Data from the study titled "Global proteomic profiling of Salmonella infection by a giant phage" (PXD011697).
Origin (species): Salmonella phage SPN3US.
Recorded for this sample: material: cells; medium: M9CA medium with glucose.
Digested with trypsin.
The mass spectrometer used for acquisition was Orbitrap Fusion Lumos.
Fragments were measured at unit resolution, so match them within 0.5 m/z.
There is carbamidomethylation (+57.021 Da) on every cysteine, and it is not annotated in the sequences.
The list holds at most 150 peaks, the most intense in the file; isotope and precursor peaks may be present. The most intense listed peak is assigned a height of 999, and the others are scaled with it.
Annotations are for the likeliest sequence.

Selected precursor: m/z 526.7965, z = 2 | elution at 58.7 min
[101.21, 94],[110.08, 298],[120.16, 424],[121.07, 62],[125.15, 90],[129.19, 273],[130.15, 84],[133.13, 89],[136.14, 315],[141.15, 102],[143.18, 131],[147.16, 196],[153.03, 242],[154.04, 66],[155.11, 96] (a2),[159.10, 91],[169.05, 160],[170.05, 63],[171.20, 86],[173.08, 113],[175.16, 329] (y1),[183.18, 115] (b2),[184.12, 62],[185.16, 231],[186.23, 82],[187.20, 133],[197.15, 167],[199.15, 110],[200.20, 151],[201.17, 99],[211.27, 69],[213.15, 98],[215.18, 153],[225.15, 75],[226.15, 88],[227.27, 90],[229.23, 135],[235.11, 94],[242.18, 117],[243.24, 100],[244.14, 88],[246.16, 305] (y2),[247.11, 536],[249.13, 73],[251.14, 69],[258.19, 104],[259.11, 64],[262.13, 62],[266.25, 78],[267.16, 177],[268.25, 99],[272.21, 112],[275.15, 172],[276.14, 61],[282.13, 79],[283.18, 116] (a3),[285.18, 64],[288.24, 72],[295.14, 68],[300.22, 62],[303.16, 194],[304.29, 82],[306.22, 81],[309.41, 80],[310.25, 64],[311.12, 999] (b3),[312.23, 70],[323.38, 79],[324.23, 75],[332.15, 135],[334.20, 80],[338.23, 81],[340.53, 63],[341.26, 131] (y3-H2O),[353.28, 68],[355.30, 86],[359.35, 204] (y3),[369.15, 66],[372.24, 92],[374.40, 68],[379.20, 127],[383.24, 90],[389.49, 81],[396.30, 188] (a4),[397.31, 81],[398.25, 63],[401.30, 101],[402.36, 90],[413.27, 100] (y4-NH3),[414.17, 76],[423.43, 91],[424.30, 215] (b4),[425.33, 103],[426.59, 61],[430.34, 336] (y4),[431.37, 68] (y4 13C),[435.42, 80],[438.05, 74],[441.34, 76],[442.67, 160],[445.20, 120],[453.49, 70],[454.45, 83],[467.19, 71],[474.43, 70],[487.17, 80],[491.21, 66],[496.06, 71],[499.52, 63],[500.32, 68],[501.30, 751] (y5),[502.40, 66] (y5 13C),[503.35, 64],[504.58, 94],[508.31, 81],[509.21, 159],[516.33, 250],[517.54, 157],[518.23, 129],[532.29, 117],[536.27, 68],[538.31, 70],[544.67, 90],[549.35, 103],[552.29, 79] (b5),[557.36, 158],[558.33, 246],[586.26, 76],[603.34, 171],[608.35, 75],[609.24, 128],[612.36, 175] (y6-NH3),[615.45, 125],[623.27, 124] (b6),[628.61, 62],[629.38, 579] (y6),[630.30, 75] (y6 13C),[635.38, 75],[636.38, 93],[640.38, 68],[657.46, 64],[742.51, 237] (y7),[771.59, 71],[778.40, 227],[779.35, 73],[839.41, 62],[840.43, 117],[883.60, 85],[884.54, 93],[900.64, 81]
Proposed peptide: (pyro)-QAQLQAAIAR
Confidence: very high
Modifications: cyclisation to pyroglutamate on the N-terminus; Chemical formula: C45H77N15O14; Observed mass: 1051.578 Da